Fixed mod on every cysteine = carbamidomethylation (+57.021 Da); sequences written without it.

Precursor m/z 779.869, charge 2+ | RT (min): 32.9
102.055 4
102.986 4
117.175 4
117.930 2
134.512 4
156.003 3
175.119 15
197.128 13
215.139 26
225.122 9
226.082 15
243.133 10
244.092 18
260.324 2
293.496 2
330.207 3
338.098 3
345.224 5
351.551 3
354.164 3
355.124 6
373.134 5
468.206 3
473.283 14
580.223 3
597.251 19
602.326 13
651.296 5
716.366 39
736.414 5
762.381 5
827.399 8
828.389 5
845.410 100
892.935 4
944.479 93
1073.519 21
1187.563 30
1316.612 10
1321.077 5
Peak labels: y1+ 175.119 | y2+ 345.224 | y3+ 473.283 | y4+ 602.326 | y5+ 716.366 | y6+ 845.410 | y7+ 944.479 | y8+ 1073.519 | y9+ 1187.563 | y10+ 1316.612 | b2+ 243.133 | y6-H2O+ 827.399 | y6-NH3+ 828.389 | b2-H2O+ 225.122 | b3-H2O+ 354.164 | b4-H2O+ 468.206 | b5-H2O+ 597.251 | a1+ 102.055 | a2+ 215.139 | internal EN-H2O 226.082 | internal EN 244.092 | internal ENE-H2O 355.124 | internal ENE 373.134
Ranked matches:
1. ELENEVENEQK[Acetyl]R	high
Modifications: acetylation on K11 | Monoisotopic mass: 1557.7271 Da | Stretches of unproven order: E1-L2

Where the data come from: Taxonomy: Mus musculus. Muscle protein reduced (DTT), alkylated (IAA), trypsin-digested; acetyl-lysine peptides enriched with PTMScan immunoaffinity beads, C18 cleanup; one-hour gradient on Q Exactive HF, technical duplicates. Sample details: genotype: PABPN1 knockdown (shRNA); extract: acetyl-lysine peptide enrichment. Proteolytic enzyme: trypsin.